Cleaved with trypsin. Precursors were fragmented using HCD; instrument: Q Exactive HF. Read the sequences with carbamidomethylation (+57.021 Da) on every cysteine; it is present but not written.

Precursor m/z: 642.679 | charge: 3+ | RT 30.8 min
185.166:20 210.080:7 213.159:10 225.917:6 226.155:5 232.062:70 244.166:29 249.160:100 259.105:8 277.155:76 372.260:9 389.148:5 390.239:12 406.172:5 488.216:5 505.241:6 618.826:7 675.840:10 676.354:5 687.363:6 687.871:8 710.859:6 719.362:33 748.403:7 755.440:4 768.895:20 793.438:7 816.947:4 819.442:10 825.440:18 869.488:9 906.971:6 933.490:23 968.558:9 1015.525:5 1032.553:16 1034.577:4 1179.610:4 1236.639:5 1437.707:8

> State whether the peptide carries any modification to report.
Yes, the peptide has oxidation on M12.

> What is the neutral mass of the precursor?
In daltons, 1925.015, from (m/z − 1.00728) × 3.

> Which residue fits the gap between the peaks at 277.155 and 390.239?
Subtraction gives 113.084, which matches the residue mass of leucine or isoleucine (L/I) (113.084).

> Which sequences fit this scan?
IYLVSNGFVNAM[Oxidation]TQKPK
Estimated probability: 0.99

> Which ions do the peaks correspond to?
249.160 = a2+, 277.155 = b2+, 719.362 = y13++, 244.166 = y2+, 933.490 = y8+, 185.166 = int(LV-CO), 768.895 = y14++, 825.440 = y15++, 1032.553 = y9+, 390.239 = b3+, 675.840 = y12++, 213.159 = int(LV), 819.442 = y7+, 869.488 = y8-CH4SO+, 372.260 = y3+, 968.558 = y9-CH4SO+, 259.105 = int(SNG), 1437.707 = y13+, 748.403 = y6+, 793.438 = y15-CH4SO++, 618.826 = y11++, 687.363 = y13-CH4SO++, 505.241 = int(M[Oxidation]TQK), 906.971 = y16++, 406.172 = int(SNGF), 1236.639 = y11+, 226.155 = y2-H2O+, 1015.525 = y9-NH3+, 755.440 = y7-CH4SO+, 1179.610 = y10+

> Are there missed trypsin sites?
Zero.

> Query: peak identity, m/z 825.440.
m/z 825.440 is y15++: the last 15 residues (LVSNGFVNAMTQKPK), charge 2+.

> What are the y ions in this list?
y2, y3, y6, y7, y8, y9, y10, y11, y12, y13, y14, y15 and y16.

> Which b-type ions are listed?
b2 and b3.